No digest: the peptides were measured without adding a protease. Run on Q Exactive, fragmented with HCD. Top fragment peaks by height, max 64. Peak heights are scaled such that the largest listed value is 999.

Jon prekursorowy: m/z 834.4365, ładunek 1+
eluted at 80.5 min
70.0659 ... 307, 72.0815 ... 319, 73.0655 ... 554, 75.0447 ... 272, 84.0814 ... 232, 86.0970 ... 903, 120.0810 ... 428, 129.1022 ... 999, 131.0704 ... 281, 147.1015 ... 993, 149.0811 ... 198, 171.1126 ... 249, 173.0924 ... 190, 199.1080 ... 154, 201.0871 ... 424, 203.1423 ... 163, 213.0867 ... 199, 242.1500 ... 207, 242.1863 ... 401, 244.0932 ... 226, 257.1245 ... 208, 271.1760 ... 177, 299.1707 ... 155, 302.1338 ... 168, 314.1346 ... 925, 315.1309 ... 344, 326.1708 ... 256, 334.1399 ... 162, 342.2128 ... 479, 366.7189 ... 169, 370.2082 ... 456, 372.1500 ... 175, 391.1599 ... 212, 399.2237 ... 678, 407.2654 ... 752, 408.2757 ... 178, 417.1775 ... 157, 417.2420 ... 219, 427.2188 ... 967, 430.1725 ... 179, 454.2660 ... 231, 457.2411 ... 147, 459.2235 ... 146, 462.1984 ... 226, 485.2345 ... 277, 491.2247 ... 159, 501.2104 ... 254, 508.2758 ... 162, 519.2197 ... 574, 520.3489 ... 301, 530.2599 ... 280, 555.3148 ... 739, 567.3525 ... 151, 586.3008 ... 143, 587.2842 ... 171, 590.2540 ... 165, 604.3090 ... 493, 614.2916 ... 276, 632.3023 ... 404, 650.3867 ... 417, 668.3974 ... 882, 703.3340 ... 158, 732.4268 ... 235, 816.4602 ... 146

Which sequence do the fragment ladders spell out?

The precursor m/z of 834.4365 at charge 1+ translates to a neutral mass of 833.429 Da.

Beginning at a proton (1.007), read the b ions from the N-terminus:
b(n) 334.1399: +333.1326 = a gap (could be F + W, or M(+15.99) + W, in either order)
b(n) 391.1599: +57.0200 = G
b(n) 462.1984: +71.0385 = A
b(n) 519.2197: +57.0213 = G
b(n) 632.3023: +113.0826 = L/I
b(n) 703.3340: +71.0317 = A
From: last b ion; to: whole peptide (MH+ - H2O); difference: 113.09 = L/I

Putting the steps together: [333.1326]GAGLAL. This is not a full sequence. Leu and Ile weigh the same, so both are written L.

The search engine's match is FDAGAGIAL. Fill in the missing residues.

The gap of 333.1326 is FDA, calculated 333.132.
Whole peptide: calculated 833.428 Da, measured 833.429.

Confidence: confident
Peak annotations: immonium L/I = 86.0970; immonium F = 120.0810; y2 = 203.1423; b3 = 334.1399; b4 = 391.1599; b5 = 462.1984; a6 = 491.2247; b6-18 = 501.2104; b6 = 519.2197; a7 = 604.3090; b7-18 = 614.2916; b7 = 632.3023; b8 = 703.3340